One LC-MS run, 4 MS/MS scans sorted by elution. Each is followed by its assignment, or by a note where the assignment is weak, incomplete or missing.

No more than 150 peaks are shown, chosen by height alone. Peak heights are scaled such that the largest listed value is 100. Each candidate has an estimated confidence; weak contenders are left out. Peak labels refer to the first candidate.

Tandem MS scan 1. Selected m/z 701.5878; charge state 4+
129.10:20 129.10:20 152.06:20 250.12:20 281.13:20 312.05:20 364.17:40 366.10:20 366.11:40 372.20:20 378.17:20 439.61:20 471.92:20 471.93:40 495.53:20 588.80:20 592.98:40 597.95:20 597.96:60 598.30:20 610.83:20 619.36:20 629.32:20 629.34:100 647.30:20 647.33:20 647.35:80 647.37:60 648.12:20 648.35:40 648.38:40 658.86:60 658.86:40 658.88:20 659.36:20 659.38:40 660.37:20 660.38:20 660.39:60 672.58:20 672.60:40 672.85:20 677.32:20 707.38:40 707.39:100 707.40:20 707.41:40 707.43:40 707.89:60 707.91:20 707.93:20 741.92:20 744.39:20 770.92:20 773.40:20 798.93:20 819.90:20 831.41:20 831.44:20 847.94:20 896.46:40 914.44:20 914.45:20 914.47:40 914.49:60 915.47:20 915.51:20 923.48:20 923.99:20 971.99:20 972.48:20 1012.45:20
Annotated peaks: 660.37 = y6; 658.86 = y13 2+; 707.38 = y14 2+; 471.92 = y14 3+; 597.95 = y18 3+; 647.33 = b7; 744.39 = b8; 831.41 = b9; 1012.45 = b10; 629.32 = b7-H2O; 914.45 = b10-H3PO4; 659.36 = y13 2+ isotope
Candidate: KTAASSTPST(+79.97)PGGS(+79.97)PPGTASSRPPPPPR
Conf.: 0.70
Other candidates: KTAASSTPS(+79.97)TPGGS(+79.97)PPGTASSRPPPPPR, 0.15
The doubt is over which residue is modified.

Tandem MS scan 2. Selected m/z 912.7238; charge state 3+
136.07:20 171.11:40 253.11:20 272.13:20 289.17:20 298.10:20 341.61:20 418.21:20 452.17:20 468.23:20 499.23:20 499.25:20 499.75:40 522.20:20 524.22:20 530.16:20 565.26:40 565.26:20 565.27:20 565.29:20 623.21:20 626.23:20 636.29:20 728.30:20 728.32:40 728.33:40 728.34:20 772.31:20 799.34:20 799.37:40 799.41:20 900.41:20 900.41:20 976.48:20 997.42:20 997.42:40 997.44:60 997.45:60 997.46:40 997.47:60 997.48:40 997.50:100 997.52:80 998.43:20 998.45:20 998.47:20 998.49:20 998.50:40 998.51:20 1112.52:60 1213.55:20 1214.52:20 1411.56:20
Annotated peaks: 289.17 = y2; 418.21 = y3; 565.27 = y4; 728.33 = y5; 799.37 = y6; 900.41 = y7; 997.47 = y8; 1112.52 = y9; 1213.55 = y10; 728.34 = y12 2+; 298.10 = b3-H2O; 636.29 = b7-H2O
Candidate: EADGPALEDDS(+79.97)TEITDPTAYFENR
Conf.: 0.45
Other candidates: EADGPALEDDST(+79.97)EITDPTAYFENR, 0.35; EADGPALEDDSTEIT(+79.97)DPTAYFENR, 0.10
The doubt is over which residue is modified.

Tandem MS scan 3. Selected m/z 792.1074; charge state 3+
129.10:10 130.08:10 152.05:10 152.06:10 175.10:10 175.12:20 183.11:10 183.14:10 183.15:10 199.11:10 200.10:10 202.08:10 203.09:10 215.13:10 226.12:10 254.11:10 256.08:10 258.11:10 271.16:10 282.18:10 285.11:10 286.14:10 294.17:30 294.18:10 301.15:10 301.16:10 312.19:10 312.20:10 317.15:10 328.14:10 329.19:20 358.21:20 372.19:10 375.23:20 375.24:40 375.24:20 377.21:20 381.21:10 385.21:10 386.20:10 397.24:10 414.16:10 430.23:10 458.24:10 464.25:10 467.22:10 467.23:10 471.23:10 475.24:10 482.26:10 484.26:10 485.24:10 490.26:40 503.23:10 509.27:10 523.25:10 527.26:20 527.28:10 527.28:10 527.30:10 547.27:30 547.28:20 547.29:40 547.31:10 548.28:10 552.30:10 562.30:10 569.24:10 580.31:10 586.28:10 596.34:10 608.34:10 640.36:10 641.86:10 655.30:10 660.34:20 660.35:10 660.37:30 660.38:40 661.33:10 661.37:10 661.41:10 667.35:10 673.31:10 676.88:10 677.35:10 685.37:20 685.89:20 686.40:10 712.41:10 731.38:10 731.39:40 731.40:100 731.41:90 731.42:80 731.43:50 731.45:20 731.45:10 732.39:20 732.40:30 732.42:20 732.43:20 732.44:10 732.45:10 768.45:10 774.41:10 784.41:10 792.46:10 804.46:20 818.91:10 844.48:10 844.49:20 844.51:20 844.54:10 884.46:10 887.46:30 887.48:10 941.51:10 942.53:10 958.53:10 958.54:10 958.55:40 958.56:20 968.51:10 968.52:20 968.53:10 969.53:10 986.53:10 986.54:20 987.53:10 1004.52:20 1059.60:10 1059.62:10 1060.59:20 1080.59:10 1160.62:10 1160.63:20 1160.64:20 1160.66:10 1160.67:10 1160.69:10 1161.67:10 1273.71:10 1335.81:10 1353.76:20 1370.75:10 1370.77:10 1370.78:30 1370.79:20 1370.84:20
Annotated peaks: 175.12 = y1; 375.24 = y3; 490.26 = y4; 547.29 = y5; 660.37 = y6; 731.40 = y7; 844.49 = y8; 958.54 = y9; 1059.60 = y10; 1160.63 = y11; 1273.71 = y12; 1370.78 = y13; 685.89 = y13 2+; 1004.52 = b11; 358.21 = y3-NH3; 941.51 = y9-NH3; 1353.76 = y13-NH3; 676.88 = y13-H2O 2+; 485.24 = b6-H2O; 673.31 = b8-H2O; 887.46 = b10-H2O; 986.53 = b11-H2O; 286.14 = IGD internal; 527.28 = PLTTN internal; 661.37 = y6 isotope; 686.40 = y13 2+ isotope; 987.53 = b11-H2O isotope
Candidate: TTSGGVSTITVPLTTNIAIGDTVR
Conf.: 0.90

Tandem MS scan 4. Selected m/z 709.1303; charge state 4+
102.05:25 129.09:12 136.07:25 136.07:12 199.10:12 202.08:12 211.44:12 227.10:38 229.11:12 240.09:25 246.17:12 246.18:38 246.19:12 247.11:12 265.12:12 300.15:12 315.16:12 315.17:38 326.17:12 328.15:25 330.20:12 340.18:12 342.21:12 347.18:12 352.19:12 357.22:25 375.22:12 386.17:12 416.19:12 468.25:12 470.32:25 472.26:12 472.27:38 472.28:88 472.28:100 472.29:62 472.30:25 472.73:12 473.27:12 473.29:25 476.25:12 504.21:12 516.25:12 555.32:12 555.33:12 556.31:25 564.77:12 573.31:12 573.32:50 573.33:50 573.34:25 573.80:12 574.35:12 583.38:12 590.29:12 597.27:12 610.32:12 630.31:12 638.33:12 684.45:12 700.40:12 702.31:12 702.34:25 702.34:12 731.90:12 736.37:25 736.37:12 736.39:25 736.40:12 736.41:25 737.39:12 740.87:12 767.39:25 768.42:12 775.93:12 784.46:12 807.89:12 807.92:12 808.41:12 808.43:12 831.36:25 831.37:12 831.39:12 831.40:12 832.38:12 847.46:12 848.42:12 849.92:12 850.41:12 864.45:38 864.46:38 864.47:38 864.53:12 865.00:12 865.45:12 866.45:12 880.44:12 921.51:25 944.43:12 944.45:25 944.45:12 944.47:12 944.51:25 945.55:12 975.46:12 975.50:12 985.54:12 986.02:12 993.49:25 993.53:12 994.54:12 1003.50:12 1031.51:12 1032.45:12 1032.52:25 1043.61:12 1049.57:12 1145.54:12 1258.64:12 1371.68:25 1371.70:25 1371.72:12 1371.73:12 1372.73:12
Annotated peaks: 246.18 = y2; 375.22 = y3; 472.28 = y4; 573.33 = y5; 736.39 = y6; 864.45 = y7; 993.49 = y8; 731.90 = y12 2+; 831.37 = b7; 416.19 = b7 2+; 944.45 = b8; 472.73 = b8 2+; 516.25 = b9 2+; 1145.54 = b10; 1371.68 = b12; 807.92 = b14 2+; 864.46 = b15 2+; 357.22 = y3-H2O; 555.32 = y5-H2O; 975.50 = y8-H2O; 993.53 = y17-NH3 2+; 1372.73 = y23-H2O 2+; 638.33 = b6-CH4SO; 347.18 = a3; 326.17 = PEV internal; 136.07 = Y immonium; 737.39 = y6 isotope; 808.41 = b14 2+ isotope; 832.38 = b7 isotope
Candidate: AM(+15.99)RTPEELSNLIKDLIEQYTPEVK
Conf.: 0.99

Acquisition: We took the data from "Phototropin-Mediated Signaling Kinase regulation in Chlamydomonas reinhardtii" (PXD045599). This one is from Chlamydomonas reinhardtii. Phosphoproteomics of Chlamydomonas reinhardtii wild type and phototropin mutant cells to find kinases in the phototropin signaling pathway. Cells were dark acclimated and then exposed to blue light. enzyme=trypsin. Instrument: TripleTOF 5600.